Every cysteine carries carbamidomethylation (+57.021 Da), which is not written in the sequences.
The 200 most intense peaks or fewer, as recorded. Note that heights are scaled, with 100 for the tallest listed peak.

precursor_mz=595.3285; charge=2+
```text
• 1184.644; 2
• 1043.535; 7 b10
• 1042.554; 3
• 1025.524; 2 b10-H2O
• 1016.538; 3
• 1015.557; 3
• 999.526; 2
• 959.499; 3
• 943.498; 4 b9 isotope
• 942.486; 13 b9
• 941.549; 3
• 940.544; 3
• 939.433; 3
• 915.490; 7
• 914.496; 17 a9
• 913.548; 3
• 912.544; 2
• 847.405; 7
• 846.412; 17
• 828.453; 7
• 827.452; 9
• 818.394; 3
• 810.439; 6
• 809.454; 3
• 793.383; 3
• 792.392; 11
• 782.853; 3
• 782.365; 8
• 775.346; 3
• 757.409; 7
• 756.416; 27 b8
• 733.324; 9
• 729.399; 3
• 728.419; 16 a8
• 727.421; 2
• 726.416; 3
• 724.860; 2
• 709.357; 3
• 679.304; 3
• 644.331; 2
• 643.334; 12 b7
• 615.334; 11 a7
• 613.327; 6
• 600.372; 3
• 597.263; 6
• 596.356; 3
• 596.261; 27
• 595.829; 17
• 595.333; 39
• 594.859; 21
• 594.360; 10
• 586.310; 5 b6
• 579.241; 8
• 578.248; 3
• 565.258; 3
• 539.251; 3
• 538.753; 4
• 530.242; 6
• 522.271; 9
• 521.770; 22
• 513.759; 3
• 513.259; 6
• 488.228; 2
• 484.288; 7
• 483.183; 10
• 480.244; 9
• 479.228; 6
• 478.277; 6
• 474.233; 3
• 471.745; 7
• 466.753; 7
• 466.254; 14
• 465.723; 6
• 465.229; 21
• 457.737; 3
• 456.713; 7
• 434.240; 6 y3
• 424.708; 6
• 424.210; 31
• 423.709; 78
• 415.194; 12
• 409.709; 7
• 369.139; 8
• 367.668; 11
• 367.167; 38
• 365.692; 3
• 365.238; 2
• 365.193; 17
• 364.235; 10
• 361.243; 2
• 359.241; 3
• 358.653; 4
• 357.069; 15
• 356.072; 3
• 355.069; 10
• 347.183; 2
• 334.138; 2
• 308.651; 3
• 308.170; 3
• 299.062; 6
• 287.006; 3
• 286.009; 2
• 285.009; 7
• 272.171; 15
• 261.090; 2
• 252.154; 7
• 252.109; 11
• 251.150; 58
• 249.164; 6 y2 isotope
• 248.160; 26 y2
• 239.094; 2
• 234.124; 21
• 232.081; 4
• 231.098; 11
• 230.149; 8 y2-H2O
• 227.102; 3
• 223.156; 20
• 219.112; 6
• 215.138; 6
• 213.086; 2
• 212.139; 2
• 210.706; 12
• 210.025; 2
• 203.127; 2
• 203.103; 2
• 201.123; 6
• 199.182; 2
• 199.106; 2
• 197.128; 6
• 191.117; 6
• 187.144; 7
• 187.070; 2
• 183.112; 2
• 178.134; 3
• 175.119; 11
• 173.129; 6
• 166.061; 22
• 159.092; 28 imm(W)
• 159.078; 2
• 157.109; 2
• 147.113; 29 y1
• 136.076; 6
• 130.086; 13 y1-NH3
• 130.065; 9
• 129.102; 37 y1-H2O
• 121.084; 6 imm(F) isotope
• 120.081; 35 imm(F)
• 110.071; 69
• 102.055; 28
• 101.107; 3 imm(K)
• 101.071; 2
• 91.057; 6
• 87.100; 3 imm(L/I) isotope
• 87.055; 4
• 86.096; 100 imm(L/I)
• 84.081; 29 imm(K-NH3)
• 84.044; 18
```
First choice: RFGGPAGLWTK (firm, 99%)
Modified residues: none | Elemental formula: C56H84N16O13 | Monoisotopic mass: 1188.6404 Da | Precursor mass error: +1.7 ppm | Explained intensity: 28% | Source protein: Olfactomedin-like protein 3 (OLFML3, Q9NRN5) | Taxon: Homo sapiens | Residues the ladder does not order: R1-A6

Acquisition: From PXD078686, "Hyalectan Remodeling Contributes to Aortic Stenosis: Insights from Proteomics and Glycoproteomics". organism=Homo sapiens. Recorded for this sample: material: aortic valve leaflet; extract: 4 M guanidine hydrochloride extract (core matrisome), deglycosylated. Digested with trypsin. Precursors were fragmented using HCD; instrument: Q Exactive HF.